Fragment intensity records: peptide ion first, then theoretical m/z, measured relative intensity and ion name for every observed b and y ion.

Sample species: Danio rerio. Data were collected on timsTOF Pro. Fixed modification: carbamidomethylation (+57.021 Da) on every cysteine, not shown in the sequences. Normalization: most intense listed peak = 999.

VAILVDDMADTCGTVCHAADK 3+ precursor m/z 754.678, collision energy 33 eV
1. 1405.583, 369 [y13]
2. 1334.546, 270 [y12]
3. 1219.519, 336 [y11]
4. 1118.472, 164 [y10]
5. 1081.979, 279 [y20^2+]
6. 1046.461, 598 [y19^2+]
7. 989.919, 319 [y18^2+]
8. 958.441, 74 [y9]
9. 933.377, 631 [y17^2+]
10. 901.420, 106 [y8]
11. 883.843, 565 [y16^2+]
12. 826.329, 303 [y15^2+]
13. 800.372, 418 [y7]
14. 768.816, 295 [y14^2+]
15. 726.403, 164 [b7]
16. 703.295, 270 [y13^2+]
17. 701.304, 459 [y6]
18. 667.777, 336 [y12^2+]
19. 611.376, 115 [b6]
20. 559.740, 147 [y10^2+]
21. 541.273, 679 [y5]
22. 496.349, 483 [b5]
23. 404.214, 295 [y4]
24. 397.281, 573 [b4]
25. 284.197, 999 [b3]

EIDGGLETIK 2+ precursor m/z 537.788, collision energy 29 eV
1. 832.441, 423 [y8]
2. 717.414, 672 [y7]
3. 660.393, 605 [y6]
4. 603.371, 288 [y5]
5. 490.287, 538 [y4]
6. 472.204, 183 [b5]
7. 361.245, 999 [y3]
8. 358.161, 288 [b3]
9. 260.197, 500 [y2]
10. 243.134, 442 [b2]

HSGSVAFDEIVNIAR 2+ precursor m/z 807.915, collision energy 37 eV
1. 1440.712, 999 [b14]
2. 1076.573, 770 [y9]
3. 814.478, 229 [y7]
4. 686.326, 895 [b7]
5. 572.352, 603 [y5]
6. 539.257, 895 [b6]

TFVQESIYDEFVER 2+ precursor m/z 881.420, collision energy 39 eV
1. 1414.649, 285 [y11]
2. 1359.610, 204 [b11]
3. 1286.590, 251 [y10]
4. 1157.547, 761 [y9]
5. 1083.499, 61 [b9]
6. 1070.515, 292 [y8]
7. 968.472, 313 [b8]
8. 957.431, 999 [y7]
9. 805.409, 387 [b7]
10. 794.368, 809 [y6]
11. 692.325, 170 [b6]
12. 679.341, 584 [y5]
13. 605.293, 679 [b5]
14. 550.298, 482 [y4]
15. 476.250, 598 [b4]
16. 403.230, 340 [y3]
17. 348.192, 829 [b3]
18. 304.162, 863 [y2]
19. 249.123, 578 [b2]

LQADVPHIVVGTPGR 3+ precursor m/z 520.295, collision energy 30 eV
1. 1032.595, 683 [y10]
2. 935.542, 513 [y9]
3. 798.483, 408 [y8]
4. 761.394, 460 [b7]
5. 723.397, 368 [y14^2+]
6. 685.399, 973 [y7]
7. 659.367, 605 [y13^2+]
8. 624.335, 145 [b6]
9. 623.849, 539 [y12^2+]
10. 586.331, 999 [y6]
11. 566.335, 894 [y11^2+]
12. 527.282, 118 [b5]
13. 516.801, 710 [y10^2+]
14. 487.262, 500 [y5]
15. 468.275, 920 [y9^2+]
16. 430.241, 710 [y4]
17. 428.214, 250 [b4]
18. 381.201, 552 [b7^2+]
19. 329.193, 394 [y3]

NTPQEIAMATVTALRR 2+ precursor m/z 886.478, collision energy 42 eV
1. 1331.746, 214 [y12]
2. 1202.704, 214 [y11]
3. 1089.620, 500 [y10]
4. 1018.583, 999 [y9]
5. 887.542, 214 [y8]
6. 885.413, 856 [b8]
7. 816.505, 476 [y7]
8. 754.373, 428 [b7]
9. 715.457, 214 [y6]
10. 570.252, 476 [b5]
11. 515.341, 738 [y4]
12. 331.220, 738 [y2]
13. 313.151, 951 [b3]